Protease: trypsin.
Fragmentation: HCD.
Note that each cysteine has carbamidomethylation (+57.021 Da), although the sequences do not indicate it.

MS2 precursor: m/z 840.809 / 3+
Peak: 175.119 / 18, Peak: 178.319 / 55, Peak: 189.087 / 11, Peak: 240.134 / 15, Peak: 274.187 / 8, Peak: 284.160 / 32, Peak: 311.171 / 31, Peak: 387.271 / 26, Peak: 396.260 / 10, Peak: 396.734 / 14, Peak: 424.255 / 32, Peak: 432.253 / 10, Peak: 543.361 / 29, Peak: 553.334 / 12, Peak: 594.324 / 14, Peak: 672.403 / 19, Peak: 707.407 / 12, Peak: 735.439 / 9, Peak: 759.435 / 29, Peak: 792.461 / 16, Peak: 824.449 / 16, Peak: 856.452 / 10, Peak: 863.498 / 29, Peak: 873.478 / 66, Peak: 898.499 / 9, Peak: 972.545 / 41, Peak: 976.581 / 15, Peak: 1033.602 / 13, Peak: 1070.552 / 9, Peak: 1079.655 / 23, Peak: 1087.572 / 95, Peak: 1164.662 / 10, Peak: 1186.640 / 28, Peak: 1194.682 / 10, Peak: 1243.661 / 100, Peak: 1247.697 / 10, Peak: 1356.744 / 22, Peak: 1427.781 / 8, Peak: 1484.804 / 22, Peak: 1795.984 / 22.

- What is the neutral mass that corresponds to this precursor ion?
  2519.405 Da, obtained as 3 × (m/z − 1.00728).

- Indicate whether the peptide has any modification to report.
  No, none to report.

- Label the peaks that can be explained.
  y1 +R at 175.119 | y2 +V at 274.187 | y3 +L at 387.271 | y5 +GV at 543.361 | y6 +E at 672.403 | y7 +S at 759.435 | y8 +N at 873.478 | y9 +V at 972.545 | y10 +D at 1087.572 | y11 +V at 1186.640 | y12 +G at 1243.661 | y13 +L at 1356.744 | y14 +A at 1427.781 | y15 +G at 1484.804 | y18 +PTL at 1795.984 | y18++ at 898.499 | b2 +ST at 189.087 | b13 at 1164.662 | y8-NH3 at 856.452 | y10-NH3 at 1070.552 | b3-H2O at 284.160 | b7-H2O at 594.324 | b8-H2O at 707.407 | internal-PAA at 240.134 | internal-PAAA at 311.171 | internal-PAAAL at 424.255 | internal-PTLGAL at 553.334

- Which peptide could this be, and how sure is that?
  #1 STIPAAALPTLGALGVDVNSEGVLVR | almost certain

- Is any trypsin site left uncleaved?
  The peptide contains none.

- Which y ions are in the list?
  y1, y2, y3, y5, y6, y7, y8, y9, y10, y11, y12, y13, y14, y15 and y18.

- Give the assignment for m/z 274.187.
  Ion: y2. m/z: 274.187. Corresponds to the last 2 residues (VR), charge 1+.